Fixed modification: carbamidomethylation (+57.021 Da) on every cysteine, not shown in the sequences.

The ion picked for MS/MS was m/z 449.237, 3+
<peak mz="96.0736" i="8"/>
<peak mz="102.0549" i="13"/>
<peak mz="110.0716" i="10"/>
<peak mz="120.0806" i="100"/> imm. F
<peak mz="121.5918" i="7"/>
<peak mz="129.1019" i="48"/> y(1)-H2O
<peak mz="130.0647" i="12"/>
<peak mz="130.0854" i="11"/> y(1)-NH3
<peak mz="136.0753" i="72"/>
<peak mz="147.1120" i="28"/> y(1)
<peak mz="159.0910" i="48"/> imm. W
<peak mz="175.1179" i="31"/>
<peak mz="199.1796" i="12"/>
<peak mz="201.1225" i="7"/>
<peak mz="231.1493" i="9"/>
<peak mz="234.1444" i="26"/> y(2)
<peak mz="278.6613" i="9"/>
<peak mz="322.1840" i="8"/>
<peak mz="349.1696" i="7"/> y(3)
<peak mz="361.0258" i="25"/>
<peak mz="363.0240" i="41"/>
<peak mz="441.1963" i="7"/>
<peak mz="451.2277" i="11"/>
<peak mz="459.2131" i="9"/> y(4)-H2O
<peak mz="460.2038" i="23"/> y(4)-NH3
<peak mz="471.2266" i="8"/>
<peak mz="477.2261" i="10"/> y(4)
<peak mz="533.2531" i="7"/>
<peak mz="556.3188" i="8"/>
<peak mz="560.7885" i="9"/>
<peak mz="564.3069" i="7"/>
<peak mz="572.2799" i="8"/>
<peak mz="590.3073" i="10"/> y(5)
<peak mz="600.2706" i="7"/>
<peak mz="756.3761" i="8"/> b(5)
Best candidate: KFFFWLQDSK
Match probability: 99%
Could also be: n/a
Mods: none; Elemental formula: C68H92N14O15; Calculated mass: 1344.6867 Da; Cleavages seen: 5 of 9; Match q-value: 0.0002; Observed mass: 1344.689 Da

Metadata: The analysed material came from Nasonia vitripennis. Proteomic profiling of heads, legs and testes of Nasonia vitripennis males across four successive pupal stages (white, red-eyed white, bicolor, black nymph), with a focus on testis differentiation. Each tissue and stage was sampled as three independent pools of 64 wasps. Cleaved with trypsin. The mass spectrometer used for acquisition was Q Exactive HF.